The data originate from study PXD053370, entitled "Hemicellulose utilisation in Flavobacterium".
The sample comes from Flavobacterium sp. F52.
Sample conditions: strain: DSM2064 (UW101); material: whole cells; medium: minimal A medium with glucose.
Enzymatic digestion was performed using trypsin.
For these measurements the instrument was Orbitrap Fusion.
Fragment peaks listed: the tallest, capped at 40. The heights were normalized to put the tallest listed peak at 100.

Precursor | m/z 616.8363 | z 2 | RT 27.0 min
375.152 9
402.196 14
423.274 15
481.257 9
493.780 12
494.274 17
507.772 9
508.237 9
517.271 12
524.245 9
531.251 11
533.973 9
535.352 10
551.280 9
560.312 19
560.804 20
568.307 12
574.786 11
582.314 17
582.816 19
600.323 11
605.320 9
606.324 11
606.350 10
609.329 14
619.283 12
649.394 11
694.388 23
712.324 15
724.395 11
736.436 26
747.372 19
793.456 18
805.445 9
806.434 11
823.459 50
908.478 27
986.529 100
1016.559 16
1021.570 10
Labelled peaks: 535.352 y4+; 649.394 y5+ +N; 736.436 y6+ +S; 823.459 y7+ +S; 986.529 y8+ +Y; 805.445 y7-H2O+; 806.434 y7-NH3+; 402.196 int SSNL
Best hit: FVYSSNLFKK
Confidence in the match: 99%
Chemical formula: C60H89N13O15; Bonds covered: 5 of 9; Measured neutral mass: 1231.658 Da